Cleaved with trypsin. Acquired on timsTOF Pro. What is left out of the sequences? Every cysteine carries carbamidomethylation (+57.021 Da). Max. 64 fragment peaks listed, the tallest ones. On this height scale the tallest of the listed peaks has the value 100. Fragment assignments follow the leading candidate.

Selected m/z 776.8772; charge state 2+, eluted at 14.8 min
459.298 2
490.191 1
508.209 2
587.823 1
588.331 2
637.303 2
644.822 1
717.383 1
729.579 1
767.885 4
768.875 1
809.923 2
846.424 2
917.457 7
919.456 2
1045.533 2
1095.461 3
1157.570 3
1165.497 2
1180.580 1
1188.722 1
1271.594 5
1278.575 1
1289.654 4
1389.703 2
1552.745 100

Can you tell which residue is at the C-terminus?
Lysine, K.

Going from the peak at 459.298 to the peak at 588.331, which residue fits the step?
Here the gap is 129.033, a match for glutamate (E) with its residue mass of 129.043.

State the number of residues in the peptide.
Peptide length = 13 residues.

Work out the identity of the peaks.
ion	m/z
y4	459.298
b4-H2O	490.191
b4	508.209
y5	588.331
y11++	644.822
y6	717.383
parent-H2O++	767.885
y7	846.424
y8	917.457
y9	1045.533
b10	1165.497
y11-NH3	1271.594
b11	1278.575
y12	1389.703
parent	1552.745

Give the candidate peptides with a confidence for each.
YTDQKAEEEALQK (very strong, 99%)

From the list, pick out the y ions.
y4, y5, y6, y7, y8, y9, y11 and y12.

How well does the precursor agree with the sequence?
Calculation gives m/z 776.8781, hence an error of -1.2 ppm.

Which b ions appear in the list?
b4, b10 and b11.

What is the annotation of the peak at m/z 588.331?
At m/z 588.331 the ion is y5, which denotes the last 5 residues (EALQK), charge 1+.